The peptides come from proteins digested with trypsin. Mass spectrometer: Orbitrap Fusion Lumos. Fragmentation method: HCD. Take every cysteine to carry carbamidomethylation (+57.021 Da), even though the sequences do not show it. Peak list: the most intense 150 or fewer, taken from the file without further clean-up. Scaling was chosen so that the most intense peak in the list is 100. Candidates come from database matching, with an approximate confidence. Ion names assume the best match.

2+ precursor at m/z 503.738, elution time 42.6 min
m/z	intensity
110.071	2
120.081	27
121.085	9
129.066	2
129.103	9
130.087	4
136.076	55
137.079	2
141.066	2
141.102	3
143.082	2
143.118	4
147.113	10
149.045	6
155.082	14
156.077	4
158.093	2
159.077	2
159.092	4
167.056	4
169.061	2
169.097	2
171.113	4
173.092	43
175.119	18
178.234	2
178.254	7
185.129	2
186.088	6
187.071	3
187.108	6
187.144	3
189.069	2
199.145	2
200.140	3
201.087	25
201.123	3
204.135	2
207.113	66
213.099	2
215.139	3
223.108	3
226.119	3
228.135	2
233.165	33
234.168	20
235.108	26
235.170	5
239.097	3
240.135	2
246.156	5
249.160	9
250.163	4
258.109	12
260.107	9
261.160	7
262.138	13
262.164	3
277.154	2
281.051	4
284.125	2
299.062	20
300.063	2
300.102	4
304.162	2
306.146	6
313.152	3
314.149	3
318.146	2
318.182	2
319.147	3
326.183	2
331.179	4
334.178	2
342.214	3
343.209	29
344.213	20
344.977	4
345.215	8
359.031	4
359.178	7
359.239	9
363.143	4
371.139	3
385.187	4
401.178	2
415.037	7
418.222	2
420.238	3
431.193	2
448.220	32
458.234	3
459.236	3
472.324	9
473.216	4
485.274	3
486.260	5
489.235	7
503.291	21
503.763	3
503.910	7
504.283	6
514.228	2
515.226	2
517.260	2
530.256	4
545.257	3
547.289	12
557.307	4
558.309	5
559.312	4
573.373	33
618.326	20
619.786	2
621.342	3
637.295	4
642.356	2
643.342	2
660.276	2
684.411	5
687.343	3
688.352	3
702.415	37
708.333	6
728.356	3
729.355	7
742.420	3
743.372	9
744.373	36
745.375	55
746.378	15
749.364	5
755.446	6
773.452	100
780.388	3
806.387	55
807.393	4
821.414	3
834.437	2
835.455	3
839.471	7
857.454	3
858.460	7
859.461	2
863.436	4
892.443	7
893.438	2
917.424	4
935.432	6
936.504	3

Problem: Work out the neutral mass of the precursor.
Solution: 1005.461 Da; that is (m/z − 1.00728) times 2.

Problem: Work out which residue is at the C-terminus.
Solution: Lysine (K).

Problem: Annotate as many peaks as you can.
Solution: [(147.113, "y1 +K"), (262.138, "y2 +D"), (448.220, "y3 +W"), (547.289, "y4 +V"), (618.326, "y5 +A"), (749.364, "y6 +M"), (806.387, "y7 +G"), (935.432, "y8 +E"), (201.087, "b2 +AE"), (258.109, "b3 +G"), (129.103, "y1-H2O"), (130.087, "y1-NH3"), (431.193, "y3-NH3"), (530.256, "y4-NH3"), (917.424, "y8-H2O"), (371.139, "b4-H2O"), (173.092, "a2"), (260.107, "internal-GMA"), (359.178, "internal-GMAV"), (159.092, "Imm-W"), (807.393, "y7+i")]

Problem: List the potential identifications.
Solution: AEGMAVWDK [almost certain]
Likely co-fragmented peptide: AYAETILAR, 2+, precursor 504.28. Ions: y1 175.119, b2 235.108, y2 246.156, b3 306.146, y3 359.239, y4 472.324, y5 573.373, y6 702.415, y7 773.452